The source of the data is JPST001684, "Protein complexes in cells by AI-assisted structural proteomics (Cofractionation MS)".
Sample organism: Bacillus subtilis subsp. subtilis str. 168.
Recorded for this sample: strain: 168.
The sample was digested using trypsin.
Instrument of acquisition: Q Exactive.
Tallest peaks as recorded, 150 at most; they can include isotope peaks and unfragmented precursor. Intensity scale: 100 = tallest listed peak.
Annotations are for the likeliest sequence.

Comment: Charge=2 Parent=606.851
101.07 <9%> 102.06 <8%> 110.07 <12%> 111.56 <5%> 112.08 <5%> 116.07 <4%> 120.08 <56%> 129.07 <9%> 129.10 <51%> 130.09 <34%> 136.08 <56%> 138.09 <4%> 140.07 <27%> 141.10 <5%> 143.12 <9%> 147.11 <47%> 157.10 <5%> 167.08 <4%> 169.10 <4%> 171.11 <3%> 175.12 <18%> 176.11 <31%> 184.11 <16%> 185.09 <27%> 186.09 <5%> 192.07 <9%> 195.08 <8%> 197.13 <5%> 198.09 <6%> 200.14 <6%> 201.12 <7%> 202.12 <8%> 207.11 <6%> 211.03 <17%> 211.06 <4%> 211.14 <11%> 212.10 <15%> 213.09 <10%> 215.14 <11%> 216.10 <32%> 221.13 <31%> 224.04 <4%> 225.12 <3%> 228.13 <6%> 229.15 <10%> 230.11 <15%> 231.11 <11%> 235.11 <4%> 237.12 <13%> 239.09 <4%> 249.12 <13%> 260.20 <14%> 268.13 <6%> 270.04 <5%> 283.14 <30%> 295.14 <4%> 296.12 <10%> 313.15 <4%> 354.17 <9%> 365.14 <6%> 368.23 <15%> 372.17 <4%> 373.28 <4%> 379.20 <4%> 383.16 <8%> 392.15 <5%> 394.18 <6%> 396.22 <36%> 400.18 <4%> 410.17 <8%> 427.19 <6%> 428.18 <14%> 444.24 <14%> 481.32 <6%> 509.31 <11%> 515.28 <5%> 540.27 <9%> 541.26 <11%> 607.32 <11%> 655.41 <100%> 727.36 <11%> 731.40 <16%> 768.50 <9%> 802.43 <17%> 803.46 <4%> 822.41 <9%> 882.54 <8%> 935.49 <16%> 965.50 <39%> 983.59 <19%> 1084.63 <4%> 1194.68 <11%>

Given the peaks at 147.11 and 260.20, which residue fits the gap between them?
The gap equals 113.09 and corresponds to leucine or isoleucine (L/I), which has a residue mass of 113.08.

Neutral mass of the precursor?
Evaluating 2 × (m/z − 1.00728) gives 1211.687 Da.

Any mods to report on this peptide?
No.

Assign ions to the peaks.
147.11 (y1 +K) | 260.20 (y2 +L) | 373.28 (y3 +L) | 655.41 (y6 +PAN) | 768.50 (y7 +L) | 882.54 (y8 +N) | 983.59 (y9 +T) | 1084.63 (y10 +T) | 230.11 (b2 +QT) | 129.10 (y1-H2O) | 130.09 (y1-NH3) | 212.10 (b2-H2O) | 213.09 (b2-NH3) | 313.15 (b3-H2O) | 427.19 (b4-H2O) | 428.18 (b4-NH3) | 540.27 (b5-H2O) | 541.26 (b5-NH3) | 822.41 (b8-H2O) | 935.49 (b9-H2O) | 101.07 (a1) | 202.12 (a2) | 283.14 (int. PAN) | 396.22 (int. NLPA) | 509.31 (int. PANLL)

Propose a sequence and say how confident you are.
QTTNLPANLLK [99%]

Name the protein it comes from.
Uncharacterized protein YceG (yceG, O34809), residues 434 to 444.

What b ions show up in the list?
b2.

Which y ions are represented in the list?
y1, y2, y3, y6, y7, y8, y9 and y10.